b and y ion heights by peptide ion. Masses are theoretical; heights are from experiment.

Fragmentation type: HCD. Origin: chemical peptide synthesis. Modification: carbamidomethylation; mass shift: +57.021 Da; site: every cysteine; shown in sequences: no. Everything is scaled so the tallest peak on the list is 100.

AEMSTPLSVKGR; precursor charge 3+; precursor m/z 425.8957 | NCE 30
(175.119,2%) y1
(201.087,38%) b2
(232.140,4%) y2
(273.672,3%) y5^2
(330.214,5%) y6^2
(360.235,8%) y3
(378.740,100%) y7^2
(429.264,24%) y8^2
(459.304,8%) y4
(472.780,15%) y9^2
(538.300,14%) y10^2
(546.336,39%) y5
(659.420,16%) y6
(756.473,64%) y7
(857.520,6%) y8
(944.552,10%) y9

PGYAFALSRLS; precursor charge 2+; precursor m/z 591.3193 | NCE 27
(155.081,47%) b2
(219.134,2%) y2
(318.145,68%) b3
(375.235,7%) y3
(389.182,62%) b4
(397.232,3%) y7^2
(462.267,36%) y4
(482.256,38%) b9^2
(514.282,4%) y9^2
(536.250,32%) b5
(538.798,29%) b10^2
(575.351,46%) y5
(607.287,22%) b6
(646.388,94%) y6
(720.372,10%) b7
(793.457,100%) y7
(864.494,66%) y8
(963.505,5%) b9
(1027.557,30%) y9
(1084.579,47%) y10

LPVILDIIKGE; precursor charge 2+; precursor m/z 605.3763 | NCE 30
(148.060,3%) y1
(205.082,11%) y2
(211.144,48%) b2
(310.213,77%) b3
(333.177,54%) y3
(423.297,37%) b4
(446.261,18%) y4
(531.850,3%) b10^2
(536.381,8%) b5
(548.834,100%) y10^2
(559.345,14%) y5
(651.408,26%) b6
(674.372,37%) y6
(764.492,23%) b7
(787.456,49%) y7
(877.576,7%) b8
(900.540,50%) y8
(999.608,27%) y9
(1096.661,9%) y10

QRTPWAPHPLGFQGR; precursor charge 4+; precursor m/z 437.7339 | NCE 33
(175.119,12%) y1
(232.140,14%) y2
(285.167,8%) b2
(335.177,2%) b5^2
(360.199,18%) y3
(370.696,5%) b6^2
(386.215,17%) b3
(387.716,18%) y7^2
(419.222,3%) b7^2
(456.246,19%) y8^2
(483.267,2%) b4
(487.751,6%) b8^2
(504.772,8%) y9^2
(507.267,5%) y4
(536.278,1%) b9^2
(540.291,10%) y10^2
(540.623,2%) y14^3
(564.289,38%) y5
(621.331,6%) b11^2
(633.331,3%) y11^2
(669.347,9%) b5
(677.373,18%) y6
(681.857,1%) y12^2
(740.384,10%) b6
(774.426,100%) y7
(837.437,1%) b7
(911.485,5%) y8
(974.495,3%) b8
(1008.537,4%) y9

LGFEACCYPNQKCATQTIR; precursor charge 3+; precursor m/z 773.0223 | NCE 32
(171.113,13%) b2
(175.119,14%) y1
(288.203,3%) y2
(318.181,14%) b3
(389.251,8%) y3
(447.224,4%) b4
(489.263,4%) y8^2
(517.309,8%) y4
(553.293,2%) y9^2
(610.314,10%) y10^2
(618.357,19%) y5
(658.841,79%) y11^2
(689.394,26%) y6
(740.372,41%) y12^2
(820.388,27%) y13^2
(849.425,64%) y7
(900.403,55%) y14^2
(935.922,81%) y15^2
(977.520,30%) y8
(1000.443,36%) y16^2
(1073.977,6%) y17^2
(1102.488,25%) y18^2
(1105.578,15%) y9
(1219.621,13%) y10
(1316.674,100%) y11
(1479.737,12%) y12
(1639.768,7%) y13

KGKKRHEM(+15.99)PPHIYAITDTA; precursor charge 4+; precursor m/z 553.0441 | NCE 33
(191.103,20%) y2
(448.244,24%) b11^3
(485.938,24%) b12^3
(506.279,3%) b8^2
(540.293,49%) b13^3
(563.972,100%) b14^3
(601.666,8%) b15^3
(635.349,5%) b16^3
(671.862,45%) b11^2
(673.691,21%) b17^3
(707.374,2%) b18^3
(728.404,16%) b12^2
(809.935,8%) b13^2
(845.454,21%) b14^2
(901.996,6%) b15^2
(1010.033,4%) b17^2
(1011.552,2%) b8

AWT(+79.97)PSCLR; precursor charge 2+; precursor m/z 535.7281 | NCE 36
(175.119,15%) y1
(258.124,19%) b2
(288.203,6%) y2
(316.663,13%) y5^2
(439.138,4%) b3
(448.234,6%) y3
(632.318,100%) y5

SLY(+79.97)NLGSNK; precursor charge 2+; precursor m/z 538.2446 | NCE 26
(147.113,6%) y1
(201.123,38%) b2
(261.156,7%) y2
(348.188,10%) y3
(405.209,41%) y4
(438.187,1%) y7^2
(444.153,15%) b3
(494.729,24%) y8^2
(518.293,12%) y5
(558.196,10%) b4
(632.336,22%) y6
(671.280,9%) b5
(728.302,2%) b6
(815.333,1%) b7
(875.366,100%) y7
(988.450,1%) y8